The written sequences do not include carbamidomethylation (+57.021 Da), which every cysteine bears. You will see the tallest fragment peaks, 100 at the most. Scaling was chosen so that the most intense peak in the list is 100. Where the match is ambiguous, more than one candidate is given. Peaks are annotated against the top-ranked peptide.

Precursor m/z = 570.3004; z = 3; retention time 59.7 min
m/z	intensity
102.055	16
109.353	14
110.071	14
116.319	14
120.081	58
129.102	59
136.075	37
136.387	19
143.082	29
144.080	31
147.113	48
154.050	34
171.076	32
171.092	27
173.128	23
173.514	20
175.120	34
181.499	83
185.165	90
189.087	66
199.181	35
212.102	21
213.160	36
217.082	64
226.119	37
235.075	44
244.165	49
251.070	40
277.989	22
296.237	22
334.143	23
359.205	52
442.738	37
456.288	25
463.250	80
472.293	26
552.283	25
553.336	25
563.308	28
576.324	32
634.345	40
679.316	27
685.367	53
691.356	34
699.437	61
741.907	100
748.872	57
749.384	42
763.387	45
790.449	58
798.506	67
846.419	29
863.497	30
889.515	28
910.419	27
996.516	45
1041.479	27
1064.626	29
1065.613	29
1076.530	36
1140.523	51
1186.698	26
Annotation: 102.055 [immonium E], 129.102 [y1-H2O], 147.113 [y1], 185.165 [a2], 213.160 [b2], 456.288 [b4], 472.293 [int KIVM], 563.308 [y5], 634.345 [y6], 691.356 [y12++], 748.872 [y13++], 763.387 [y7], 846.419 [y8-CH4SO], 910.419 [y8], 1041.479 [y9], 1076.530 [y10-CH4SO], 1140.523 [y10]
Match: LVDKIVMM[Oxidation]EATDTVK
Est. probability: 95%
Modified residues: oxidation on M8 | Precursor error: +0.4 ppm | Share of listed intensity explained: 28% | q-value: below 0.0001 | From protein: Serine aminopeptidase S33 domain-containing protein (TGME49_286580, S8F5C0) | Position in protein: 780-794 | Organism: Toxoplasma gondii | Neutral mass: 1707.879 Da

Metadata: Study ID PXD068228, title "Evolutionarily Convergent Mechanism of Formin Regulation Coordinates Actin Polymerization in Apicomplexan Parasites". The sample under study is from Toxoplasma gondii ME49. Conditions of this sample: strain: ME49; extract: in-gel tryptic digest. Enzyme used for proteolysis: trypsin. Acquisition was done on Orbitrap Eclipse.